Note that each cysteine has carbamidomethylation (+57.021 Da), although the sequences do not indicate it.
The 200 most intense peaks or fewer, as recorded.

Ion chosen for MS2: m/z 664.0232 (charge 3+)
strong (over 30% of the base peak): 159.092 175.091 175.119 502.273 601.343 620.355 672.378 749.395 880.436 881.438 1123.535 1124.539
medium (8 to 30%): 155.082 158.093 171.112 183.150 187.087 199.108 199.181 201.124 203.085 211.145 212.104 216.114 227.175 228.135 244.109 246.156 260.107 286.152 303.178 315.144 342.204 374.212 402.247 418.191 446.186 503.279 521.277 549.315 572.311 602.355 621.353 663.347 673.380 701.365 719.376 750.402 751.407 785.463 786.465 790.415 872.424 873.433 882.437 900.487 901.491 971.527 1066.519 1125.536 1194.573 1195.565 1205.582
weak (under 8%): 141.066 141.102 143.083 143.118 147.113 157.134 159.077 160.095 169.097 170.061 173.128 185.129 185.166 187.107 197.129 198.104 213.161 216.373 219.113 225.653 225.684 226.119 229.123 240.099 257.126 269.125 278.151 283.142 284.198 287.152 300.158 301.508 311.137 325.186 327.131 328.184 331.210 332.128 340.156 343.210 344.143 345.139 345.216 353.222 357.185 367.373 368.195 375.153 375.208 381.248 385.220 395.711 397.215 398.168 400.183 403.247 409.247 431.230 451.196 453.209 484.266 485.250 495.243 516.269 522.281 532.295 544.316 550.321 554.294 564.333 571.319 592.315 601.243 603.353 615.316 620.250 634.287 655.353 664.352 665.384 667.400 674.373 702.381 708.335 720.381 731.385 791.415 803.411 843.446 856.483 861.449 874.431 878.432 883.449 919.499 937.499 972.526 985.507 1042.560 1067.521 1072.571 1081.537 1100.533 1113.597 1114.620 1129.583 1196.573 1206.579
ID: PTPLYFAAGTADLAVQQAR (prob. 99%)
Modifications: none; Chemical formula: C90H140N24O27; Precursor error: +7.9 ppm; Bond coverage: 16 of 18; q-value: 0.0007; Observed mass: 1989.048 Da; Cleavage: one end was not made by the enzyme; Stretches of unproven order: P1-T2, P3-L4
Interpreted peaks: 158.093: y1-NH3, 171.112: a2, 175.119: y1, 199.108: b2, 246.156: y2, 278.151: b3-H2O, 284.198: LAV internal, 300.158: ADL internal, 328.184: y6-NH3²⁺, 345.139: GTAD internal, 357.185: y3-NH3, 374.212: y3, 381.248: a4, 409.247: b4, 484.266: y4-H2O, 485.250: y4-NH3, 502.273: y4, 503.279: y4 M+1, 521.277: PLYF internal, 522.281: PLYF internal M+1, 544.316: a5, 554.294: b5-H2O, 572.311: b5, 592.315: y12-NH3²⁺, 601.343: y5, 655.353: y6-NH3, 663.347: PLYFAA internal, 664.352: PLYFAA internal M+1, 672.378: y6, 673.380: y6 M+1, 701.365: b6-H2O, 719.376: b6, 720.381: b6 M+1, 785.463: y7, 786.465: y7 M+1, 790.415: b7, 791.415: b7 M+1, 843.446: b8-H2O, 861.449: b8, 900.487: y8, 901.491: y8 M+1, 971.527: y9, 972.526: y9 M+1, 1072.571: y10, 1129.583: y11, 1205.582: b12, 1206.579: b12 M+1

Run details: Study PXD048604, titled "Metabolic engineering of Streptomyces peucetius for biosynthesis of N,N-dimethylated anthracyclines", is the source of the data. In terms of species, the sample is from Streptomyces peucetius subsp. caesius. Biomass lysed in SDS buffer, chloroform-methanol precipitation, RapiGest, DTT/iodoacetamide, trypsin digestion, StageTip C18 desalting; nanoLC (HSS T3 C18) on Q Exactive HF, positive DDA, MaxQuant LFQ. Enzyme: trypsin. Which instrument and fragmentation? Q Exactive HF and HCD.